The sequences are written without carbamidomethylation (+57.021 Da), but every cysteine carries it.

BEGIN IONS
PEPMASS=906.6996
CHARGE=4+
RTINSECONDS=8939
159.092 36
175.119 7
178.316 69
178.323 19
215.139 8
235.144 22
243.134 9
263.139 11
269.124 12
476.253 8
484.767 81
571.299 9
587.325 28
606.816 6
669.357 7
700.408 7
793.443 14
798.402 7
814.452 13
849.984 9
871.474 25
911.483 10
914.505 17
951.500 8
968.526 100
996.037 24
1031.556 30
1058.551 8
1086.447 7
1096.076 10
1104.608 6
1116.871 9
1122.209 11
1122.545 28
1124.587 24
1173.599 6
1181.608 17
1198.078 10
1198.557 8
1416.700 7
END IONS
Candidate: LEGAGAGIELFTAAQISDIHESSDGWPGNINQVAR, probability 0.90
Modified residues: none
Formula: C157H243N45O54
Calculated monoisotopic mass: 3622.7652 Da
Mass error: +1.1 ppm
Bonds covered: 11 of 34
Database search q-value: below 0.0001
Observed mass: 3622.769 Da
Assigned peaks:
175.12	y1
587.33	y5
700.41	y6
814.45	y7
871.47	y8
968.53	y9
484.77	y9++
243.13	b2
669.36	b8
798.40	b9
911.48	b10
1058.55	b11
951.50	y9-NH3
476.25	y9-NH3++
1198.08	b24-H2O++
1198.56	b24-NH3++
215.14	a2
269.12	int(PGN)
159.09	Imm-W

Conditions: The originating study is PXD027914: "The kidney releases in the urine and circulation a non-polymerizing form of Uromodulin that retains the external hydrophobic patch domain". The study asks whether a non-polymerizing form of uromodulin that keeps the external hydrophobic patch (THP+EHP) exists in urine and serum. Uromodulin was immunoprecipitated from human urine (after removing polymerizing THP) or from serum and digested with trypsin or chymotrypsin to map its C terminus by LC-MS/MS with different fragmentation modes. Sample conditions: organism: Homo sapiens; method: Orbitrap Fusion Lumos, trypsin digest, EThcD. Proteins were proteolysed with trypsin. MS/MS fragmentation: HCD.